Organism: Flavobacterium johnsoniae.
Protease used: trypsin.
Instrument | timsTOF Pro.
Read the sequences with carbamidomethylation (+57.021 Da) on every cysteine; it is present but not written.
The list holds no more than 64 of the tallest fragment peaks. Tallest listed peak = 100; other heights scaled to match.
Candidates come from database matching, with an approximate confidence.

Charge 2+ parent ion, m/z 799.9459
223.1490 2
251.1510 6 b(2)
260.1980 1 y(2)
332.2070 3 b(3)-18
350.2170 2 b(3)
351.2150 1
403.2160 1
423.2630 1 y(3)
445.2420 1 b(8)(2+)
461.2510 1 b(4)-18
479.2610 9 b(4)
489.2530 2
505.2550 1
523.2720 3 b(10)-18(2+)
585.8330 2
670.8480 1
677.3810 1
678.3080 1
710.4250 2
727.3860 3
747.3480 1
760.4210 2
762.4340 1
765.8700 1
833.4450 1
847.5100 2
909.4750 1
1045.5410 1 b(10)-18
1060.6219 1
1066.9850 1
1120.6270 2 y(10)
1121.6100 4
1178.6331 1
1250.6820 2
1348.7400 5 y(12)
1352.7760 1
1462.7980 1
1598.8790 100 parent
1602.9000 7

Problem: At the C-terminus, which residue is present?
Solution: Lysine, i.e. K.

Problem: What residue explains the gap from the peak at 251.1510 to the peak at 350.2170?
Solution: The step is 99.0660; valine (V) has residue mass 99.0684 and matches it.

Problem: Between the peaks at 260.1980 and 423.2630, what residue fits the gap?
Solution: The gap comes to 163.0650. The residue that fits is tyrosine (Y), residue mass 163.0633.

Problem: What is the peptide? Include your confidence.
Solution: HIVEPALESSIYIK
P(correct): 99%
Alternatives: nothing close

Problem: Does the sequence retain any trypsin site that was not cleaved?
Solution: None.